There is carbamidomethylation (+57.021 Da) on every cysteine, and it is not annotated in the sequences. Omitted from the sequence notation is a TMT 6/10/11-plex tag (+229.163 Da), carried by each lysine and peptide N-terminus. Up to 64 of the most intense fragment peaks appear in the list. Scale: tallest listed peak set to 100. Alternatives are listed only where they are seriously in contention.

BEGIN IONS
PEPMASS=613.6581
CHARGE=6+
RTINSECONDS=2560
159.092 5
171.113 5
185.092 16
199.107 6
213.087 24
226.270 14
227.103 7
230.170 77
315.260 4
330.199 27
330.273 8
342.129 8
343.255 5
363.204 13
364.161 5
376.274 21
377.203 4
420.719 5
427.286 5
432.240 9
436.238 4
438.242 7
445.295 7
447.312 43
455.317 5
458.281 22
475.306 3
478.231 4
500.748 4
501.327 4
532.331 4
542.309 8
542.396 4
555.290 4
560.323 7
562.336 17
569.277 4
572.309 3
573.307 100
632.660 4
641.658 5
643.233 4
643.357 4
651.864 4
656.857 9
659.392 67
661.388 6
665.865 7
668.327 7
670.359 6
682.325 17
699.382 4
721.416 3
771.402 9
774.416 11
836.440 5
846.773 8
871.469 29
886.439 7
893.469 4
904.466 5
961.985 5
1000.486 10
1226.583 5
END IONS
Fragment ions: 159.09: immonium W; 171.11: int PT-28; 185.09: int DP-28; 199.11: int PT; 213.09: int DP; 227.10: int PE; 230.17: cleaved tag; 315.26: a1; 330.20: y4^2; 342.13: int PED; 343.26: b1; 364.16: int PEH; 376.27: y1; 427.29: int SK-18; 436.24: y6^2; 445.30: int SK; 447.31: y2; 455.32: int KP; 458.28: b2; 542.31: int DSK-18; 555.29: b3-18; 560.32: int DSK; 562.34: y3; 573.31: b3; 643.23: int PEDWD; 656.86: b8-18^2; 659.39: y4; 665.87: b8^2; 670.36: b4; 699.38: int KPED; 721.42: int KPEH; 771.40: b5; 774.42: y5; 871.47: y6; 886.44: b6; 1000.49: int PEDWDK
Assignment: IDDPTDSKPEDWDKPEHIPDPDAK
Reliability: near certain, 99%
Could also be: none in contention
Mods: only the fixed ones | Bonds covered: 13 of 23 | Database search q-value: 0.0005 | Organism: Homo sapiens

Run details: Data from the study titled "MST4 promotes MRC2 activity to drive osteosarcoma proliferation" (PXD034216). The sample was prepared from Homo sapiens. Recorded for this sample: strain: SaOS-2; material: osteosarcoma cells; tmt mix: MST4 overexpression and empty vector control, three replicates each. Digestion enzyme: trypsin. The fragmentation method was HCD, and the measurements were made on Orbitrap Fusion.